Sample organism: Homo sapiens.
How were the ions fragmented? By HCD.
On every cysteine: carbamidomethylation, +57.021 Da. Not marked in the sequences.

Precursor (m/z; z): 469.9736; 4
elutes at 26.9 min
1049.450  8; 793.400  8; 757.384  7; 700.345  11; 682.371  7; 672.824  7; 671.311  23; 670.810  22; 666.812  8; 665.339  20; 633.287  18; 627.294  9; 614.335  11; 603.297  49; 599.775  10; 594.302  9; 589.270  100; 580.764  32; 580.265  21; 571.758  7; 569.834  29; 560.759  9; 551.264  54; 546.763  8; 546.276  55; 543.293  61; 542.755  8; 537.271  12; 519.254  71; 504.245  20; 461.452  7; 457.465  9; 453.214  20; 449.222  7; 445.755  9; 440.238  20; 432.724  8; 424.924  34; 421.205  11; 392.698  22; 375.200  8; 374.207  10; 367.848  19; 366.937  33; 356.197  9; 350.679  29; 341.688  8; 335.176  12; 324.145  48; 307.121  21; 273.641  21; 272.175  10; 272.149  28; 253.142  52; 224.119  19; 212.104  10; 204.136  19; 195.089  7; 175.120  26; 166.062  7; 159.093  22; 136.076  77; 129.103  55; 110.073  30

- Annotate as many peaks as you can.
  y2 = 204.136 | y3 = 335.176 | y4 = 449.222 | y5 = 546.276 | y5²⁺ = 273.641 | y6 = 603.297 | y7 = 700.345 | y7²⁺ = 350.679 | y13²⁺ = 627.294 | y14²⁺ = 670.810 | b4 = 374.207 | b5 = 537.271 | b9²⁺ = 453.214 | b11²⁺ = 560.759 | b12²⁺ = 589.270 | y1-H2O = 129.103 | b4-H2O = 356.197 | b12-H2O²⁺ = 580.265 | internal-GH = 195.089 | internal-PN = 212.104 | immonium H = 110.073 | immonium Y = 136.076 | y14²⁺ M+1 = 671.311

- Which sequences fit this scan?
  1. KSASYSSGHSQGPGPNMGK, 0.99

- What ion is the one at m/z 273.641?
  m/z 273.641 = y5²⁺; the last 5 residues (PNMGK), charge 2+.

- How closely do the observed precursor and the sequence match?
  The deviation from the calculated m/z of 469.9706 is +6.3 ppm.